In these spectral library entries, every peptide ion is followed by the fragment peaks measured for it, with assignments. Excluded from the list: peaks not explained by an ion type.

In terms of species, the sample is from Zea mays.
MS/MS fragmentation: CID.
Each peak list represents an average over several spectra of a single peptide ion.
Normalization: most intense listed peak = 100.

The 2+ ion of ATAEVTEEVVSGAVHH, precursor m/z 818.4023
1. mz:302.132 | y:13 | annotation:TAE internal
2. mz:360.140 | y:9 | annotation:TEE internal
3. mz:373.165 | y:59 | annotation:b4
4. mz:392.200 | y:9 | annotation:y3
5. mz:444.242 | y:16 | annotation:a5
6. mz:472.235 | y:29 | annotation:b5
7. mz:573.283 | y:15 | annotation:b6
8. mz:582.779 | y:14 | annotation:y11^2+
9. mz:607.291 | y:60 | annotation:y6
10. mz:608.286 | y:44 | annotation:y6 isotope
11. mz:632.323 | y:21 | annotation:y12^2+
12. mz:684.310 | y:26 | annotation:b7-H2O
13. mz:702.324 | y:14 | annotation:b7
14. mz:706.352 | y:100 | annotation:y7
15. mz:805.421 | y:75 | annotation:y8
16. mz:809.385 | y:23 | annotation:parent-H2O^2+
17. mz:831.363 | y:50 | annotation:b8
18. mz:912.427 | y:16 | annotation:b9-H2O
19. mz:930.430 | y:19 | annotation:b9
20. mz:934.459 | y:39 | annotation:y9
21. mz:1029.493 | y:17 | annotation:b10
22. mz:1063.503 | y:54 | annotation:y10
23. mz:1164.554 | y:84 | annotation:y11
Estimated confidence: 99%

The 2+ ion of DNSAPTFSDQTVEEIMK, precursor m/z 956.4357
1. mz:230.072 | y:4 | annotation:b2
2. mz:299.095 | y:18 | annotation:b3-H2O
3. mz:317.104 | y:9 | annotation:b3
4. mz:370.130 | y:48 | annotation:b4-H2O
5. mz:371.109 | y:4 | annotation:b4-NH3
6. mz:388.142 | y:19 | annotation:b4
7. mz:485.191 | y:4 | annotation:b5
8. mz:520.272 | y:4 | annotation:y4
9. mz:548.226 | y:5 | annotation:PTFSD internal
10. mz:586.241 | y:9 | annotation:b6
11. mz:649.306 | y:12 | annotation:y5
12. mz:715.297 | y:13 | annotation:b7-H2O
13. mz:716.291 | y:9 | annotation:b7-NH3
14. mz:733.308 | y:22 | annotation:b7
15. mz:748.385 | y:7 | annotation:y6
16. mz:753.857 | y:6 | annotation:y13-H2O^2+
17. mz:762.855 | y:100 | annotation:y13^2+
18. mz:798.377 | y:15 | annotation:y14^2+
19. mz:820.337 | y:4 | annotation:b8
20. mz:832.894 | y:3 | annotation:y15-H2O^2+
21. mz:841.892 | y:6 | annotation:y15^2+
22. mz:849.426 | y:8 | annotation:y7
23. mz:850.420 | y:8 | annotation:y7 isotope
24. mz:947.435 | y:16 | annotation:parent-H2O^2+
25. mz:977.486 | y:8 | annotation:y8
26. mz:1092.514 | y:7 | annotation:y9
27. mz:1179.550 | y:18 | annotation:y10
28. mz:1524.718 | y:12 | annotation:y13
29. mz:1525.713 | y:14 | annotation:y13 isotope
Estimated confidence: 99%